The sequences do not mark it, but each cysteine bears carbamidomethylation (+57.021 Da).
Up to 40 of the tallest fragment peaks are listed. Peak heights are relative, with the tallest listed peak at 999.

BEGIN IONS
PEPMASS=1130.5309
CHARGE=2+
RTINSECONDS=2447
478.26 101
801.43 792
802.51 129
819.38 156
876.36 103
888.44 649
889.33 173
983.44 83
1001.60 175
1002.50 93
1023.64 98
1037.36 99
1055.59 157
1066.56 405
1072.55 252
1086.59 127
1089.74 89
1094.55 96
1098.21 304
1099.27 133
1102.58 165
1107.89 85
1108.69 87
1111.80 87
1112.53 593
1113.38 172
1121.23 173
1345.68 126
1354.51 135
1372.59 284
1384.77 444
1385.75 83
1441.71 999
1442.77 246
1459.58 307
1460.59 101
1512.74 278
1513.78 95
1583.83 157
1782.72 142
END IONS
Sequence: SSEDEEAAGPSQALSPLLSDTR
Chance of being right: 90%
PTMs: none
Formula: C92H150N26O40
Share of listed intensity explained: 68%
Bonds covered: 9 of 21
Measured neutral mass: 2259.047 Da
Specificity: one end was not made by the enzyme
Ion assignments: y14 (1441.71); y7 (801.43); y8 (888.44); y13 (1384.77); b15 (1459.58); b14 (1372.59); y15 (1512.74); y10 (1072.55); y14 iso1 (1442.77); y9 (1001.60); y8 iso1 (889.33); y16 (1583.83); y10-NH3 (1055.59); b8 (819.38); b18 (1782.72); b14-H2O (1354.51); y7 iso1 (802.51); b9 (876.36); y4 (478.26); b15 iso1 (1460.59); y15 iso1 (1513.78); y9 iso1 (1002.50); y9-H2O (983.44); y13 iso1 (1385.75)

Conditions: Conditions of this sample: run type: standard; material: synthetic tryptic peptide pool. Fragmentation by CID; spectra measured on Orbitrap Fusion ETD. Expect fragment mass errors of up to 0.5 m/z. These are synthetic peptides, not a digest.